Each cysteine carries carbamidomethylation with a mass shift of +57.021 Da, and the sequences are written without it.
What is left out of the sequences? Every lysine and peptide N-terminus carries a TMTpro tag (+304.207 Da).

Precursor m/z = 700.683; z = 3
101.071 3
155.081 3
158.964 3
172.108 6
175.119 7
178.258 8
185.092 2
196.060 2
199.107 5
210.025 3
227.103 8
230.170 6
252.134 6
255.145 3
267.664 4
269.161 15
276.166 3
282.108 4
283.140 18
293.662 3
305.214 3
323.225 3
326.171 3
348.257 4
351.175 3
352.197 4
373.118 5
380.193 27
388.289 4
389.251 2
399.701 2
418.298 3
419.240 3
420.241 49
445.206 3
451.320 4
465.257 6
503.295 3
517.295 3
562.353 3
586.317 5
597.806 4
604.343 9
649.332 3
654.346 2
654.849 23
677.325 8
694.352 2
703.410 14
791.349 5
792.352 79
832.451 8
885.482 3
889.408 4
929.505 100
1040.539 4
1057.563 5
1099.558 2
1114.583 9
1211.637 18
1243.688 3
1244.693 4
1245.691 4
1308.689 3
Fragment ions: 175.119 y1 +R, 276.166 y2 +T, 389.251 y3 +I, 503.295 y4 +N, 604.343 y5 +T, 703.410 y6 +V, 832.451 y7 +E, 929.505 y8 +P, 465.257 y8 2+, 1057.563 y9 +Q, 1114.583 y10 +G, 1211.637 y11 +P, 1308.689 y12 +P, 654.849 y12 2+, 420.241 b1 +D, 517.295 b2 +P, 677.325 b3 +C, 792.352 b4 +D, 889.408 b5 +P, 1040.539 y9-NH3, 597.806 y11-NH3 2+, 649.332 a3, 155.081 int PG, 199.107 int PE-CO, 227.103 int PE, 252.134 int PPG, 283.140 int PGQ, 326.171 int PEV, 373.118 int PCD, 380.193 int PPGQ, 654.346 int PEVTNI, 101.071 immonium Q, 305.214 intact tag
Interpretation: DPCDPPGQPEVTNITR, probability 0.99
Formula: C82[13C]7H143N23[15N]2O31S | Intensity explained: 78% | Bond coverage: 15 of 15 | Source protein: Titin (Ttn, A2ASS6) | Residues: 27472-27487 | Species: Mus musculus | Precursor neutral mass: 2099.027 Da | Order taken from the database: none

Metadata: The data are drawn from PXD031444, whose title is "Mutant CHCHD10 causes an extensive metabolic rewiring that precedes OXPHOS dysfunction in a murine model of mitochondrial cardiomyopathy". This one is from Mus musculus. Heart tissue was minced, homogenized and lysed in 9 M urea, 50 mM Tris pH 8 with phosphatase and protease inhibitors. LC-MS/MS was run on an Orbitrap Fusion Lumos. Digestion was done with trypsin. Fragment spectra were generated by HCD and measured on Orbitrap Fusion Lumos.